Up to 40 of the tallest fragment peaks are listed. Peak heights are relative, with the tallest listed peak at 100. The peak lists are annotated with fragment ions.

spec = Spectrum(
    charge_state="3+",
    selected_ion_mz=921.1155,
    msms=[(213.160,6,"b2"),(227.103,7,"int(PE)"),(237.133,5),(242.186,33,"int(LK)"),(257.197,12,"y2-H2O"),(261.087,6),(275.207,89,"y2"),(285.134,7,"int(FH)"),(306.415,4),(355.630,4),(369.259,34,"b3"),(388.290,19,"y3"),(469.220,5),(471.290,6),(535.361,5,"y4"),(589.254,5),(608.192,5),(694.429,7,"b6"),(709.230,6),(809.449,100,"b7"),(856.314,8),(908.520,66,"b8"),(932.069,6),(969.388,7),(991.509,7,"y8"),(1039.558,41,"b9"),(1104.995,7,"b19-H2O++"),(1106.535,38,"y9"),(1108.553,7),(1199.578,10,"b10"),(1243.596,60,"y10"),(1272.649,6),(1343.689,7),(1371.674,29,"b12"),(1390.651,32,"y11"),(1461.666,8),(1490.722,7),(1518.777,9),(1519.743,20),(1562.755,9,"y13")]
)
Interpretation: LVRPEVDVMC[+57.0215]TAFHDN[-17.0265]EETFLKK
Posterior probability: 70%
Other contenders: something else, probability 30%
Precursor neutral mass: 2760.325 Da

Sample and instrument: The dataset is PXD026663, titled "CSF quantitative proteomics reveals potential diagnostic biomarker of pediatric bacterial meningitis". The sample is from Homo sapiens. Recorded for this sample: material: cerebrospinal fluid. The digesting enzyme was trypsin. Acquisition instrument: Q Exactive. Fragment m/z values are singly charged equivalents where a charge could be assigned, and as recorded otherwise.